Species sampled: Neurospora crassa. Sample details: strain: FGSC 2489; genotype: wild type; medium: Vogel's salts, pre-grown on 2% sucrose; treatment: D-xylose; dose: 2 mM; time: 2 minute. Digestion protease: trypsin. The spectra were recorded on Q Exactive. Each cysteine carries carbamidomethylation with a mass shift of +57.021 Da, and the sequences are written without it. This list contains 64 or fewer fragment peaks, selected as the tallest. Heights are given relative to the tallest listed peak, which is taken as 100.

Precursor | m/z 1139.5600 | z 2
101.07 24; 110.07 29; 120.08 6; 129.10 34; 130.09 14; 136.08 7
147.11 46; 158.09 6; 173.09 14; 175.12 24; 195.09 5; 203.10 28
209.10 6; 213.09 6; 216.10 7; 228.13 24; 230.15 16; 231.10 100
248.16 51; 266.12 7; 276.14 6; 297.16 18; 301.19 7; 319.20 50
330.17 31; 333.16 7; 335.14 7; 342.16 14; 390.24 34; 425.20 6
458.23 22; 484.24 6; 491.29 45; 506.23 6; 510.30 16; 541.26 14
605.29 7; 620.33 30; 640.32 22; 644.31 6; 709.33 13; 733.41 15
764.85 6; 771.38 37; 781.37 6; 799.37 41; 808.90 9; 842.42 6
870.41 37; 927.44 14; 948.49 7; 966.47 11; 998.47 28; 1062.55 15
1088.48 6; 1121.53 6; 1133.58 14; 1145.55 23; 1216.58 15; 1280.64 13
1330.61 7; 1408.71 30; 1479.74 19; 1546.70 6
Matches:
#1 TEVQFGHAGAFANSQLETAATK	very high
Elemental formula: C99H152N28O34
Calculated mass: 2277.1026 Da
Error: +1.3 ppm
Share of listed intensity explained: 87%
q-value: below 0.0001
Taxon: Neurospora crassa
Measured neutral mass: 2277.105 Da
Order taken from the database: T1-E2
Fragment assignments:
101.07 24 [immonium Q]; 110.07 29 [immonium H]; 120.08 6 [immonium F]; 129.10 34 [y1-18]; 130.09 14 [y1-17]; 136.08 7 [unassigned]
147.11 46 [y1]; 158.09 6 [unassigned]; 173.09 14 [int TA]; 175.12 24 [unassigned]; 195.09 5 [int GH]; 203.10 28 [a2]
209.10 6 [int HA]; 213.09 6 [b2-18]; 216.10 7 [int SQ]; 228.13 24 [int VQ]; 230.15 16 [y2-18]; 231.10 100 [b2]
248.16 51 [y2]; 266.12 7 [int GHA]; 276.14 6 [int QF]; 297.16 18 [unassigned]; 301.19 7 [y3-18]; 319.20 50 [y3]
330.17 31 [b3]; 333.16 7 [int QFG]; 335.14 7 [unassigned]; 342.16 14 [int FGH]; 390.24 34 [y4]; 425.20 6 [unassigned]
458.23 22 [b4]; 484.24 6 [unassigned]; 491.29 45 [y5]; 506.23 6 [unassigned]; 510.30 16 [unassigned]; 541.26 14 [unassigned]
605.29 7 [b5]; 620.33 30 [y6]; 640.32 22 [unassigned]; 644.31 6 [b6-18]; 709.33 13 [b14(2+)]; 733.41 15 [y7]
764.85 6 [b15-17(2+)]; 771.38 37 [a7]; 781.37 6 [b7-18]; 799.37 41 [b7]; 808.90 9 [y16(2+)]; 842.42 6 [a8]
870.41 37 [b8]; 927.44 14 [b9]; 948.49 7 [y9]; 966.47 11 [y19-17(2+)]; 998.47 28 [b10]; 1062.55 15 [y10]
1088.48 6 [unassigned]; 1121.53 6 [unassigned]; 1133.58 14 [y11]; 1145.55 23 [b11]; 1216.58 15 [b12]; 1280.64 13 [y12]
1330.61 7 [b13]; 1408.71 30 [y14]; 1479.74 19 [y15]; 1546.70 6 [unassigned]